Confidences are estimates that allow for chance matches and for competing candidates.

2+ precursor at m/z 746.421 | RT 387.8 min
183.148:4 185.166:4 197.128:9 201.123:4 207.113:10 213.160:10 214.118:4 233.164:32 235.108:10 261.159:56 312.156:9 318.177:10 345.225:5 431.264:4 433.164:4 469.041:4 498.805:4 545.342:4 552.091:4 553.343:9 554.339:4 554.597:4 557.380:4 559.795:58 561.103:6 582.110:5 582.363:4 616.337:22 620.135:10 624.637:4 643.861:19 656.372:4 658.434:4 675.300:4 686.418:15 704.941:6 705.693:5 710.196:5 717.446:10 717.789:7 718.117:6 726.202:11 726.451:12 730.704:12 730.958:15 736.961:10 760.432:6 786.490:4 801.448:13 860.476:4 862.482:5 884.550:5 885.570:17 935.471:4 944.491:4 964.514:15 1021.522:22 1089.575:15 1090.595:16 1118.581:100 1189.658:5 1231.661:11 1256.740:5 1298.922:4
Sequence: IFLPGYDEIVGLR - 99%
PTMs: none
Elemental formula: C71H110N16O19
Bonds covered: 8 of 12
Protein: 3'-5' RNA helicase YTHDC2 (YTHDC2, Q9H6S0)
Residues: 627-639
Annotation: 185.166 = int IV-CO; 213.160 = int IV; 233.164 = a2; 261.159 = b2; 345.225 = y3; 557.380 = y5; 559.795 = y10++; 616.337 = y11++; 675.300 = int PGYDEI; 686.418 = y6; 801.448 = y7; 964.514 = y8; 1021.522 = y9; 1118.581 = y10; 1231.661 = y11

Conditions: The sample under study is from Homo sapiens. Fragmentation technique: HCD.